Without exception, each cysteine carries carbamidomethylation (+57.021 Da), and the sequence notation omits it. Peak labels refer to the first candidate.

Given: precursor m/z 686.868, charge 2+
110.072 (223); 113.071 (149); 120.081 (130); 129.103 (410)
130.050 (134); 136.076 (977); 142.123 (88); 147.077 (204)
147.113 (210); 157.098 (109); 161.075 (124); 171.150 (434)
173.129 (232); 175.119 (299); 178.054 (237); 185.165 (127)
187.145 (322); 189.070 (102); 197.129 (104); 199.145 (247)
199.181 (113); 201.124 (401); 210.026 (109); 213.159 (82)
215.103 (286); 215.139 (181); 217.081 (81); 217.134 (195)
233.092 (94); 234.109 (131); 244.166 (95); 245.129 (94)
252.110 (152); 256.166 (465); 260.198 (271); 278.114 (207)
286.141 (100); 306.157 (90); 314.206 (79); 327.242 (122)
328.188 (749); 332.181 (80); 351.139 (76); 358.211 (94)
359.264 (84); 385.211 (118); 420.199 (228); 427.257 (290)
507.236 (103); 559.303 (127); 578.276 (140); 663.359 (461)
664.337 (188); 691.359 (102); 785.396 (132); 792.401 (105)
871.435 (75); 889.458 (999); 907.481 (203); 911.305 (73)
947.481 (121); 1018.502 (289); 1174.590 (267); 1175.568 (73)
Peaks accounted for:
ion	m/z
a2	171.150
y1	175.119
b2	199.145
b3	256.166
int GVE	286.141
int VGVE	385.211
y4	507.236
y5	578.276
y6	691.359
y7	792.401
y8	889.458
y9	1018.502
y11	1174.590
Best match: VVGVEPTLATCAR
Confidence: very high
Modified residues: only the fixed ones
Calculated monoisotopic mass: 1371.7180 Da
Share of listed intensity explained: 27%
Cleavages seen: 9 of 12
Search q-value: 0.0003
Source protein: HTH CENPB-type domain-containing protein (NCU06592, Q7S9S3)
Protein positions: 217-229
Taxon: Neurospora crassa
Neutral mass: 1371.721 Da
Stretches of unproven order: T10-A12

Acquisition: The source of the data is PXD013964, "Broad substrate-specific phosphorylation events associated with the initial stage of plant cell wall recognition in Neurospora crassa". The sample analysed here came from Neurospora crassa. Sample conditions: strain: FGSC 2489; genotype: wild type; medium: Vogel's salts, pre-grown on 2% sucrose; treatment: D-xylose; dose: 2 mM; time: 2 minute. Peptides were generated by digestion with trypsin. The instrument used was Q Exactive.